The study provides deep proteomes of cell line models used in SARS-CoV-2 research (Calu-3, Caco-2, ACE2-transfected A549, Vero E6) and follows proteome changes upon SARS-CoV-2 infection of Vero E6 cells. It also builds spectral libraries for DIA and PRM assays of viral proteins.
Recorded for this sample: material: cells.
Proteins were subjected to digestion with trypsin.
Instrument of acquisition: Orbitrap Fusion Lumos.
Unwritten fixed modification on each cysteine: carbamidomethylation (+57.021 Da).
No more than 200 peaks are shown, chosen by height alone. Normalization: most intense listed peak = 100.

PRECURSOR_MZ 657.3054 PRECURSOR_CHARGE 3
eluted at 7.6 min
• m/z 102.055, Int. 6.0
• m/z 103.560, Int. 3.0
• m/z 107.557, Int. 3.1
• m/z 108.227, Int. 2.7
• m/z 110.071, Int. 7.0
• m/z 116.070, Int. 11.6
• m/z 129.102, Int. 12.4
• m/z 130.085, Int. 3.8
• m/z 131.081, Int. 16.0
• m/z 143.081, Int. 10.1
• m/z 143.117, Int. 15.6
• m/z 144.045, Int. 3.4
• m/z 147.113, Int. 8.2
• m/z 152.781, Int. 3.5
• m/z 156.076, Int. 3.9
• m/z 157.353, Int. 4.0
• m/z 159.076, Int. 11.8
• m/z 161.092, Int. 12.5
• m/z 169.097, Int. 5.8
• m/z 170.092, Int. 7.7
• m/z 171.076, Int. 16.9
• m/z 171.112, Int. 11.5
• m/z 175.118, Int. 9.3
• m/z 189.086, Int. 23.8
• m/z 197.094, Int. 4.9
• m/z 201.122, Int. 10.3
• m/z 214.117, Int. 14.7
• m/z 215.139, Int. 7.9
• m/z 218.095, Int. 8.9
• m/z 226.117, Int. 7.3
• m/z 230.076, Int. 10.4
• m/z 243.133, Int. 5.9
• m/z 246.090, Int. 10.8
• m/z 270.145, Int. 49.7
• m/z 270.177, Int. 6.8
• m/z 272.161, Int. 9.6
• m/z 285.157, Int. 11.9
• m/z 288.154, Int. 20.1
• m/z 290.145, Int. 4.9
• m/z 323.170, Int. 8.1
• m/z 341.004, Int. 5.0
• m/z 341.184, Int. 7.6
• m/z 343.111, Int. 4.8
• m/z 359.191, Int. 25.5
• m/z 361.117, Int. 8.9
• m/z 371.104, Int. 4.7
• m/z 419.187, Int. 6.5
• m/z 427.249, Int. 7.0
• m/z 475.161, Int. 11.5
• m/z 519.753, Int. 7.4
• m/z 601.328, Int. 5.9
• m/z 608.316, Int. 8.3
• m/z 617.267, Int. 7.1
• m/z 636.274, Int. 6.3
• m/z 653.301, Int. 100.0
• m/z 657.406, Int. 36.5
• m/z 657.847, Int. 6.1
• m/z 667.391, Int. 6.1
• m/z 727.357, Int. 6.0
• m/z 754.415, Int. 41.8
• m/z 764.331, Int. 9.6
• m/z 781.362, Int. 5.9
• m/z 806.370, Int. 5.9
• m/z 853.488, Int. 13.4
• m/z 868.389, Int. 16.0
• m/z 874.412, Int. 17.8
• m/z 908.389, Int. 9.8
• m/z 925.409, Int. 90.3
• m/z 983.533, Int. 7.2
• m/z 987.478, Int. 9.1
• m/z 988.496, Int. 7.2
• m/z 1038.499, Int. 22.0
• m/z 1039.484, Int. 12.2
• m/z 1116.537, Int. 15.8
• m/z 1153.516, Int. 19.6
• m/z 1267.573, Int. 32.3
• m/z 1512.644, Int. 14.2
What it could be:
1. STVAVNMNDLGSQPHEDR (99%)
Mods: none
Elemental formula: C79H128N26O31S
Theoretical neutral mass: 1968.8960 Da
Residues whose order the peaks leave open: S1-T2, N6-M7, P14-H15
What each peak is: 102.06 imm. E, 110.07 imm. H, 143.12 int VA-CO, 161.09 a2, 171.08 b2-H2O, 171.11 int VA, 175.12 y1, 189.09 b2, 201.12 int TV, 214.12 int VN, 218.10 int NM-CO, 226.12 int QP, 230.08 int ND, 246.09 int NM, 270.15 b3-H2O, 272.16 int TVA, 285.16 int AVN, 288.15 b3, 290.15 y2, 341.18 b4-H2O, 359.19 b4, 361.12 int MND, 419.19 y3, 475.16 int NMND, 519.75 y9^2, 636.27 y5-NH3, 653.30 y5, 764.33 y6-NH3, 781.36 y6, 806.37 y14^2, 868.39 y7, 908.39 y8-NH3, 925.41 y8, 1038.50 y9, 1153.52 y10, 1267.57 y11, 1512.64 y13